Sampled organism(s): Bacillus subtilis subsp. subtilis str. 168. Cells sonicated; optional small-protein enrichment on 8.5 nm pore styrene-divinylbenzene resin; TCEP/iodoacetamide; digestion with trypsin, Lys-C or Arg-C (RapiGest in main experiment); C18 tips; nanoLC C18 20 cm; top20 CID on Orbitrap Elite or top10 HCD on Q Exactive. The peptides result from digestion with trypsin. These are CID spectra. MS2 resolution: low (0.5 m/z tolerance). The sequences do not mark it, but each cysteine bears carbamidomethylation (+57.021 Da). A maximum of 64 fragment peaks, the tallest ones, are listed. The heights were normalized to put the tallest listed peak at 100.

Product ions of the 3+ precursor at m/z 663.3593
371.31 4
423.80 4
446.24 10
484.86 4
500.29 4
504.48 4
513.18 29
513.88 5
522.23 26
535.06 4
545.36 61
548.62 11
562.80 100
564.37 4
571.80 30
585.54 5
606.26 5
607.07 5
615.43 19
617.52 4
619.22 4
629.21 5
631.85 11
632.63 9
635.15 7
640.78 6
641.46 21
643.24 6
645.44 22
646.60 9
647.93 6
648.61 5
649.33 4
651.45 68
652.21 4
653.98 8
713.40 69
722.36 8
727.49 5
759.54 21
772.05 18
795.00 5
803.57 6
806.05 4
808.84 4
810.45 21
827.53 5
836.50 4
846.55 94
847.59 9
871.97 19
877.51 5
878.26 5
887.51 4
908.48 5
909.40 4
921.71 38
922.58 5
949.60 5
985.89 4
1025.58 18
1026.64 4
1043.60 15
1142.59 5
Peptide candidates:
1. [+43.0058]-EISNALRDTVSTIVEAVK	80%
Neutral mass: 1987.056 Da
Fragment assignments: 423.80 y8^2 | 446.24 y4 | 522.23 b9^2 | 545.36 y5 | 571.80 b10^2 | 615.43 b11^2 | 641.46 y6-NH3 | 713.40 b13-H2O^2 | 759.54 y7 | 772.05 b14^2 | 810.45 b7-NH3 | 827.53 b7 | 836.50 b15^2 | 846.55 y8 | 847.59 y8 M+1 | 871.97 b16^2 | 908.48 y17^2 | 921.71 b17^2 | 1025.58 b9-H2O | 1026.64 b9-H2O M+1 | 1043.60 b9 | 1142.59 b10